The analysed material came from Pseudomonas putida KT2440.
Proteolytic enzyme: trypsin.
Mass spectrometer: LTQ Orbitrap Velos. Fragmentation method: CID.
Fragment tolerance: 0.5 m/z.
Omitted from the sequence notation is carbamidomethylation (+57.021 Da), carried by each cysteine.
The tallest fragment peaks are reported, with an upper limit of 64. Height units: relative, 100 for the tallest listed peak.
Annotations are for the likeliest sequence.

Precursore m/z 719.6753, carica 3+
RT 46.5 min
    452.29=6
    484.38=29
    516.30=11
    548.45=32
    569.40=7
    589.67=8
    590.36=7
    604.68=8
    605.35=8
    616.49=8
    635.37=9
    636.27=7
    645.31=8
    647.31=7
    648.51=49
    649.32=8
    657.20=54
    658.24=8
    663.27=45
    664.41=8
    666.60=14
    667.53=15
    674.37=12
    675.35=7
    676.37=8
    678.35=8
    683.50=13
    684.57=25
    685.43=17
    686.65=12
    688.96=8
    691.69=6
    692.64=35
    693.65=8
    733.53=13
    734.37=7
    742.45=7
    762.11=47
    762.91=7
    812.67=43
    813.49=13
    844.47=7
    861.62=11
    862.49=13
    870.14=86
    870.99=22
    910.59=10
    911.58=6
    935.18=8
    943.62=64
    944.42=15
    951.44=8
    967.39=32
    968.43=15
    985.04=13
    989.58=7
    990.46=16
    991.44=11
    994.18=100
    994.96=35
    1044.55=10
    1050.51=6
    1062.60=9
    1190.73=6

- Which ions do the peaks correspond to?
  m/z 484.38: y9²⁺
m/z 516.30: b5-H2O
m/z 548.45: y10²⁺
m/z 635.37: b6
m/z 648.51: y12²⁺
m/z 663.27: y19³⁺
m/z 674.37: b7-H2O
m/z 675.35: b7-H2O M+1
m/z 692.64: b7
m/z 693.65: b7 M+1
m/z 733.53: y14²⁺
m/z 742.45: y6
m/z 762.11: y15²⁺
m/z 812.67: y16²⁺
m/z 844.47: b9-H2O
m/z 862.49: b9
m/z 870.14: y17²⁺
m/z 943.62: y18²⁺
m/z 967.39: y9
m/z 968.43: y9 M+1
m/z 994.18: y19²⁺
m/z 1050.51: y20²⁺
m/z 1062.60: b11
m/z 1190.73: b12

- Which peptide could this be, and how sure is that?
  GITFDTGGISLKPGAGM(+15.99)DEM(+15.99)K
How sure: 99%

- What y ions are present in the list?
  y6, y9, y10, y12, y14, y15, y16, y17, y18, y19 and y20.